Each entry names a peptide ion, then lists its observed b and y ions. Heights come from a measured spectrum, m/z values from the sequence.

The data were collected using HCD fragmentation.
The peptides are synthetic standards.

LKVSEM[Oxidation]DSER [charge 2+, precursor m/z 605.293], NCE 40
MZ=175.119 | I=64 | ion=y1+
MZ=242.186 | I=78 | ion=b2+
MZ=304.162 | I=10 | ion=y2+
MZ=341.255 | I=57 | ion=b3+
MZ=391.194 | I=100 | ion=y3+
MZ=506.221 | I=23 | ion=y4+
MZ=548.751 | I=23 | ion=y9++
MZ=653.256 | I=18 | ion=y5+
MZ=782.299 | I=16 | ion=y6+
MZ=869.331 | I=94 | ion=y7+
MZ=968.399 | I=92 | ion=y8+
MZ=1096.494 | I=4 | ion=y9+

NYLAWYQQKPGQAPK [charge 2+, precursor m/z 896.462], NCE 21
MZ=244.166 | I=47 | ion=y2+
MZ=278.114 | I=19 | ion=b2+
MZ=315.203 | I=27 | ion=y3+
MZ=391.198 | I=45 | ion=b3+
MZ=462.235 | I=45 | ion=b4+
MZ=597.336 | I=100 | ion=y6+
MZ=648.314 | I=16 | ion=b5+
MZ=665.849 | I=34 | ion=y11++
MZ=701.367 | I=32 | ion=y12++
MZ=725.430 | I=22 | ion=y7+
MZ=757.909 | I=35 | ion=y13++
MZ=811.377 | I=12 | ion=b6+
MZ=853.489 | I=20 | ion=y8+
MZ=981.548 | I=36 | ion=y9+
MZ=1067.495 | I=16 | ion=b8+
MZ=1144.611 | I=45 | ion=y10+
MZ=1195.589 | I=28 | ion=b9+
MZ=1330.690 | I=43 | ion=y11+
MZ=1401.727 | I=22 | ion=y12+
MZ=1477.722 | I=16 | ion=b12+
MZ=1548.759 | I=29 | ion=b13+

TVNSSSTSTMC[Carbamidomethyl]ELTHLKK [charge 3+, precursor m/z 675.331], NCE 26
MZ=147.113 | I=3 | ion=y1+
MZ=201.123 | I=28 | ion=b2+
MZ=275.208 | I=1 | ion=y2+
MZ=315.166 | I=3 | ion=b3+
MZ=402.198 | I=1 | ion=b4+
MZ=525.351 | I=3 | ion=y4+
MZ=626.398 | I=1 | ion=y5+
MZ=674.342 | I=1 | ion=y11++
MZ=724.865 | I=4 | ion=y12++
MZ=768.381 | I=11 | ion=y13++
MZ=811.897 | I=17 | ion=y14++
MZ=855.413 | I=20 | ion=y15++
MZ=912.435 | I=100 | ion=y16++
MZ=1028.556 | I=3 | ion=y8+
MZ=1159.596 | I=2 | ion=y9+

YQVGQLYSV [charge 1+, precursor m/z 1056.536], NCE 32
MZ=205.118 | I=6 | ion=y2+
MZ=292.129 | I=100 | ion=b2+
MZ=368.182 | I=8 | ion=y3+
MZ=391.198 | I=24 | ion=b3+
MZ=448.219 | I=18 | ion=b4+
MZ=481.266 | I=7 | ion=y4+
MZ=576.278 | I=17 | ion=b5+
MZ=609.324 | I=2 | ion=y5+
MZ=666.346 | I=2 | ion=y6+
MZ=689.362 | I=19 | ion=b6+
MZ=765.414 | I=4 | ion=y7+
MZ=852.425 | I=5 | ion=b7+

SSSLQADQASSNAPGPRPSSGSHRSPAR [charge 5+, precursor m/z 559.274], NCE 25
MZ=175.071 | I=8 | ion=b2+
MZ=262.103 | I=2 | ion=b3+
MZ=375.187 | I=4 | ion=b4+
MZ=483.587 | I=1 | ion=y14+++
MZ=503.246 | I=9 | ion=b5+
MZ=515.938 | I=34 | ion=y15+++
MZ=539.617 | I=10 | ion=y16+++
MZ=574.283 | I=4 | ion=b6+
MZ=577.631 | I=21 | ion=y17+++
MZ=606.642 | I=53 | ion=y18+++
MZ=635.653 | I=100 | ion=y19+++
MZ=659.332 | I=50 | ion=y20+++
MZ=689.310 | I=4 | ion=b7+
MZ=702.018 | I=7 | ion=y21+++
MZ=740.360 | I=4 | ion=y22+++
MZ=764.039 | I=4 | ion=y23+++
MZ=817.369 | I=20 | ion=b8+
MZ=817.385 | I=20 | ion=b25+++

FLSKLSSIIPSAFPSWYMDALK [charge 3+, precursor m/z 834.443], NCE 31
MZ=147.113 | I=20 | ion=y1+
MZ=260.197 | I=8 | ion=y2+
MZ=261.160 | I=35 | ion=b2+
MZ=331.234 | I=5 | ion=y3+
MZ=446.261 | I=10 | ion=y4+
MZ=476.287 | I=6 | ion=b4+
MZ=507.242 | I=4 | ion=y8++
MZ=555.768 | I=28 | ion=y9++
MZ=577.301 | I=8 | ion=y5+
MZ=589.371 | I=7 | ion=b5+
MZ=629.302 | I=13 | ion=y10++
MZ=676.403 | I=6 | ion=b6+
MZ=740.365 | I=13 | ion=y6+
MZ=756.863 | I=27 | ion=y13++
MZ=763.435 | I=11 | ion=b7+
MZ=813.405 | I=13 | ion=y14++
MZ=876.519 | I=53 | ion=b8+
MZ=926.444 | I=12 | ion=y7+
MZ=989.603 | I=42 | ion=b9+
MZ=1013.476 | I=21 | ion=y8+
MZ=1028.534 | I=7 | ion=b18++
MZ=1110.529 | I=100 | ion=y9+
MZ=1121.085 | I=9 | ion=y20++
MZ=1121.566 | I=9 | ion=b20++
MZ=1257.597 | I=21 | ion=y10+
MZ=1415.666 | I=10 | ion=y12+
MZ=1512.719 | I=20 | ion=y13+

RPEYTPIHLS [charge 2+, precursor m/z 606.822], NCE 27
MZ=110.071 | I=25 | ion=imm H
MZ=219.134 | I=3 | ion=y2+
MZ=254.161 | I=1 | ion=b2+
MZ=356.193 | I=13 | ion=y3+
MZ=372.687 | I=1 | ion=b6++
MZ=383.204 | I=1 | ion=b3+
MZ=429.229 | I=1 | ion=b7++
MZ=497.759 | I=100 | ion=b8++
MZ=528.772 | I=1 | ion=y9++
MZ=546.267 | I=1 | ion=b4+
MZ=554.301 | I=37 | ion=b9++
MZ=566.330 | I=2 | ion=y5+
MZ=647.315 | I=5 | ion=b5+
MZ=830.441 | I=3 | ion=y7+
MZ=857.452 | I=60 | ion=b7+
MZ=959.483 | I=1 | ion=y8+
MZ=994.510 | I=7 | ion=b8+
MZ=1056.536 | I=1 | ion=y9+

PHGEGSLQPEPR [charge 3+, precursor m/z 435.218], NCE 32
MZ=175.119 | I=8 | ion=y1+
MZ=235.119 | I=8 | ion=b2+
MZ=249.637 | I=18 | ion=y4++
MZ=272.172 | I=49 | ion=y2+
MZ=283.122 | I=2 | ion=b6++
MZ=292.140 | I=1 | ion=b3+
MZ=339.664 | I=2 | ion=b7++
MZ=401.214 | I=4 | ion=y3+
MZ=403.693 | I=1 | ion=b8++
MZ=421.183 | I=3 | ion=b4+
MZ=478.204 | I=4 | ion=b5+
MZ=498.267 | I=100 | ion=y4+
MZ=565.237 | I=38 | ion=b6+
MZ=626.326 | I=6 | ion=y5+
MZ=678.321 | I=19 | ion=b7+
MZ=806.379 | I=3 | ion=b8+

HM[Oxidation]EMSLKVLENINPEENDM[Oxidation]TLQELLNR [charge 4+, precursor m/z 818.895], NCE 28
MZ=175.119 | I=38 | ion=y1+
MZ=289.162 | I=45 | ion=y2+
MZ=402.246 | I=47 | ion=y3+
MZ=515.330 | I=30 | ion=y4+
MZ=543.278 | I=7 | ion=b9++
MZ=607.799 | I=10 | ion=b10++
MZ=644.373 | I=51 | ion=y5+
MZ=664.820 | I=14 | ion=b11++
MZ=713.994 | I=11 | ion=b18+++
MZ=721.363 | I=23 | ion=b12++
MZ=745.301 | I=12 | ion=b6+
MZ=772.431 | I=95 | ion=y6+
MZ=778.384 | I=100 | ion=b13++
MZ=859.407 | I=14 | ion=y14++
MZ=885.515 | I=43 | ion=y7+
MZ=891.432 | I=25 | ion=b15++
MZ=920.084 | I=8 | ion=b23+++
MZ=955.953 | I=19 | ion=b16++
MZ=986.563 | I=35 | ion=y8+
MZ=1070.488 | I=16 | ion=b18++
MZ=1085.548 | I=13 | ion=b9+
MZ=1133.598 | I=9 | ion=y9+
MZ=1151.055 | I=5 | ion=y19++
MZ=1194.529 | I=12 | ion=b20++
MZ=1248.625 | I=7 | ion=y10+
MZ=1251.072 | I=9 | ion=b21++
MZ=1362.668 | I=7 | ion=y11+
MZ=1441.718 | I=6 | ion=b12+
MZ=1491.711 | I=5 | ion=y12+

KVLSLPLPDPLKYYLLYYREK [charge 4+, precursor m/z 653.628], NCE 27
MZ=147.113 | I=8 | ion=y1+
MZ=319.715 | I=11 | ion=b6++
MZ=379.695 | I=4 | ion=y5++
MZ=432.257 | I=5 | ion=y3+
MZ=436.237 | I=4 | ion=y6++
MZ=541.371 | I=60 | ion=b5+
MZ=550.308 | I=38 | ion=y12+++
MZ=595.320 | I=12 | ion=y4+
MZ=621.001 | I=46 | ion=y14+++
MZ=638.424 | I=6 | ion=b6+
MZ=691.047 | I=9 | ion=y16+++
MZ=719.890 | I=4 | ion=y10++
MZ=728.742 | I=5 | ion=y17+++
MZ=732.945 | I=4 | ion=b13++
MZ=751.508 | I=17 | ion=b7+
MZ=758.383 | I=18 | ion=y5+
MZ=814.477 | I=6 | ion=b14++
MZ=824.958 | I=57 | ion=y12++
MZ=882.472 | I=12 | ion=y13++
MZ=930.998 | I=100 | ion=y14++
MZ=987.540 | I=5 | ion=y15++
MZ=1036.067 | I=19 | ion=y16++
MZ=1310.678 | I=5 | ion=y9+

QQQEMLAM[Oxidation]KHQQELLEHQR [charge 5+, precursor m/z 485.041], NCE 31
MZ=175.119 | I=58 | ion=y1+
MZ=220.622 | I=23 | ion=y3++
MZ=257.124 | I=10 | ion=b2+
MZ=303.178 | I=29 | ion=y2+
MZ=341.685 | I=10 | ion=y5++
MZ=398.227 | I=9 | ion=y6++
MZ=439.893 | I=10 | ion=y10+++
MZ=440.236 | I=66 | ion=y3+
MZ=514.226 | I=35 | ion=b4+
MZ=531.604 | I=23 | ion=y12+++
MZ=555.283 | I=100 | ion=y13+++
MZ=569.279 | I=78 | ion=y4+
MZ=592.977 | I=32 | ion=y14+++
MZ=659.337 | I=49 | ion=y10++
MZ=682.363 | I=60 | ion=y5+
MZ=723.384 | I=27 | ion=y11++
MZ=795.447 | I=25 | ion=y6+
MZ=924.490 | I=10 | ion=y7+